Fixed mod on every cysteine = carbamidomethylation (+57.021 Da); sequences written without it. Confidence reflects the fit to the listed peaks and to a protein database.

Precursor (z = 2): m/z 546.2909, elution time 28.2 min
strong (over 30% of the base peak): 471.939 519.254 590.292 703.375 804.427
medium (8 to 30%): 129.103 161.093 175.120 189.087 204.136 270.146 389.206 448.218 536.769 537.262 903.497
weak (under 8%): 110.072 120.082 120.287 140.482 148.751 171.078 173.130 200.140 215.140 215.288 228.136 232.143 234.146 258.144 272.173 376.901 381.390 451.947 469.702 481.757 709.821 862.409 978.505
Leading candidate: TSVTLAASEGR (0.99)
PTMs: none; Formula: C44H78N14O18; Theoretical neutral mass: 1090.5619 Da; Precursor error: +4.9 ppm; Share of listed intensity explained: 67%; Backbone bonds with an ion: 8 of 10; Order taken from the database: T1-S2, S8-E9
Ion assignments: y6 at 590.292, y8 at 804.427, y7 at 703.375, y5 at 519.254, b3-H2O at 270.146, y9 at 903.497, y4 at 448.218, b2 at 189.087, b4 at 389.206, a2 at 161.093, y1 at 175.120, y2 at 232.143, int(TL) at 215.140, b2-H2O at 171.078

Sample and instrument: Species of origin: Homo sapiens. Precursor fragmentation: HCD.